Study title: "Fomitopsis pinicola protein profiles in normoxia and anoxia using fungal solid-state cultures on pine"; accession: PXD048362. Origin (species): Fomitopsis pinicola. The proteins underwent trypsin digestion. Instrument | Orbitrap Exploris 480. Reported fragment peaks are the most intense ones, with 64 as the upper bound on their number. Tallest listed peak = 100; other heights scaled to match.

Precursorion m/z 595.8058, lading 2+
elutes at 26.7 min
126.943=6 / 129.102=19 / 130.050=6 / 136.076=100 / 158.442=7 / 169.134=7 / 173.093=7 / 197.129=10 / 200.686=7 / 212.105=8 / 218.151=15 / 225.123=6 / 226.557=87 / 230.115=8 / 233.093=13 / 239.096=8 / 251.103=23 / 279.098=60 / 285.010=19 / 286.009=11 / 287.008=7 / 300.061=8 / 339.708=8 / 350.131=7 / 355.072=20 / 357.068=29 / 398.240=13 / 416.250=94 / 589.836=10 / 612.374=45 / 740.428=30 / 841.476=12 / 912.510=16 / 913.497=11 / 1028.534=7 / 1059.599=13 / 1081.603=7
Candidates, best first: {"YDATGAPVPTAK": "almost certain"}
PTMs: none
Monoisotopic mass: 1189.5979 Da
Explained intensity: 62%
Cleavages seen: 6 of 11
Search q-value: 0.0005
Peptide ends: one end was not made by the enzyme
Order not shown by the fragments: Y1-D2, G5-A6, P7-V8, P9-T10, A11-K12
Matched peaks: {"218.151": "y2", "416.250": "y4", "612.374": "y6", "740.428": "y8", "841.476": "y9", "912.510": "y10", "279.098": "b2", "350.131": "b3", "129.102": "y1-H2O", "398.240": "y4-H2O", "251.103": "a2", "169.134": "internal-PV-CO", "173.093": "internal-AT", "197.129": "internal-PV", "212.105": "internal-ATG-H2O", "230.115": "internal-ATG", "136.076": "immonium Y"}